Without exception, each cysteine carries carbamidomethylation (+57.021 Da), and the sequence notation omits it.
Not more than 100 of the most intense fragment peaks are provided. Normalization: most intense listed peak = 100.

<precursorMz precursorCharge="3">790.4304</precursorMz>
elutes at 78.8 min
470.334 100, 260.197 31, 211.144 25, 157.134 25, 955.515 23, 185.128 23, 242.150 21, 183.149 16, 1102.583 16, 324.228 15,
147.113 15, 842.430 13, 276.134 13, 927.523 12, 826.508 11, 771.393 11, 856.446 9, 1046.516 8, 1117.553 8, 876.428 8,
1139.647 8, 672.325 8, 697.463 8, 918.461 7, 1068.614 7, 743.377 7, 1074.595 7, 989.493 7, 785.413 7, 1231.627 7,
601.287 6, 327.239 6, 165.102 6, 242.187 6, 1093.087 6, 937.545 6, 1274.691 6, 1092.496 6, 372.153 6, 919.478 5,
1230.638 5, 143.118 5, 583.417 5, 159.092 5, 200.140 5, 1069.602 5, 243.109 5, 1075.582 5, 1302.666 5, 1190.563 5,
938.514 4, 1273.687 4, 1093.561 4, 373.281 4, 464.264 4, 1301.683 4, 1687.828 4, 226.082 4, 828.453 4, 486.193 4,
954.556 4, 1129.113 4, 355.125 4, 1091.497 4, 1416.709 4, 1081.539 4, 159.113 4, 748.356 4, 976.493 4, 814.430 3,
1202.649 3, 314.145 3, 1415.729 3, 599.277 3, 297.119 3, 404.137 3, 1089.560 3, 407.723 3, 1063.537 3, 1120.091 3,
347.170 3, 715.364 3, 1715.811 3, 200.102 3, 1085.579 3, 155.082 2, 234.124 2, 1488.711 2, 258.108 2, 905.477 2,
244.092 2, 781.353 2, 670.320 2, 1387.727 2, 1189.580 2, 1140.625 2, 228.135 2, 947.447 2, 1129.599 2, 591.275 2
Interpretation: IAGLCNRAVFQANQENIPILK (high)
Modified residues: only the fixed ones | Calculated monoisotopic mass: 2368.2685 Da | Mass error: +0.4 ppm | Bonds covered: 16 of 20
Explained peaks: 147.113 [y(1)] | 260.197 [y(2)] | 373.281 [y(3)] | 470.334 [y(4)] | 583.417 [y(5)] | 697.463 [y(6)] | 826.508 [y(7)] | 954.556 [y(8)] | 1068.614 [y(9)] | 1139.647 [y(10)] | 1093.087 [y(19)(2+)] | 185.128 [b(2)] | 242.150 [b(3)] | 785.413 [b(7)] | 856.446 [b(8)] | 955.515 [b(9)] | 1102.583 [b(10)] | 1230.638 [b(11)] | 1301.683 [b(12)] | 1415.729 [b(13)] | 242.187 [y(2)-18] | 937.545 [y(8)-17] | 1120.091 [y(20)-17(2+)] | 157.134 [a(2)] | 828.453 [a(8)] | 927.523 [a(9)] | 1074.595 [a(10)] | 1202.649 [a(11)] | 1273.687 [a(12)] | 1387.727 [a(13)] | 183.149 [int. IP-28] | 200.102 [int. QA] | 200.140 [int. NI-28] | 211.144 [int. IP] | 226.082 [int. EN-18] | 228.135 [int. NI] | 243.109 [int. NQ] | 244.092 [int. EN] | 258.108 [int. QE] | 276.134 [int. FQ] | 314.145 [int. QAN] | 324.228 [int. IPI] | 347.170 [int. FQA] | 372.153 [int. NQE] | 486.193 [int. NQEN] | 1274.691 [a(12)+i]

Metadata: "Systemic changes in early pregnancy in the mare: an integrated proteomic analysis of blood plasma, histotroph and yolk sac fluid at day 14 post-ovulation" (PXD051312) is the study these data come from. Taxon: Equus caballus. Cleaved with trypsin. The technique used to fragment the peptides was HCD.